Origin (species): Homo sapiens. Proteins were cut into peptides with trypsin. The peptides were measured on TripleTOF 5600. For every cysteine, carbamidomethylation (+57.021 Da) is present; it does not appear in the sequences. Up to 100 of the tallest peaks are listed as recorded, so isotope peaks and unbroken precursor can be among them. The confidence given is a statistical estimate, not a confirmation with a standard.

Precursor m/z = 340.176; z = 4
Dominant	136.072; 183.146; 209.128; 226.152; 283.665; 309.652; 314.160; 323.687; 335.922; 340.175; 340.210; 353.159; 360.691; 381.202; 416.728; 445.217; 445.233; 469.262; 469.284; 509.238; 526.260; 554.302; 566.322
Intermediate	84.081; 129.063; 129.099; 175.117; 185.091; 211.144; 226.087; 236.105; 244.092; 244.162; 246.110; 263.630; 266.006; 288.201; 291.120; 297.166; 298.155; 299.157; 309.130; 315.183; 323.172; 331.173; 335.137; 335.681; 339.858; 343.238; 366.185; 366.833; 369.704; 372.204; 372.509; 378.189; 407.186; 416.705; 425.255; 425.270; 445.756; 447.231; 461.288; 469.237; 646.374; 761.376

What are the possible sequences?
KPNEGADGQWKK
Estimated probability: 98%

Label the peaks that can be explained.
461.29: y_3
646.37: y_5
323.69: y_5^2+
381.20: y_6^2+
416.73: y_7^2+
445.23: y_8^2+
378.19: y_10^3+
226.15: b_2
469.24: b_4
526.26: b_5
263.63: b_5^2+
299.16: b_6^2+
209.13: b_2-NH3
323.17: b_3-NH3
509.24: b_5-NH3
335.68: parent-H2O^4+
335.92: parent-NH3^4+
340.18: parent^4+
244.09: internal-GAD
84.08: immonium K-NH3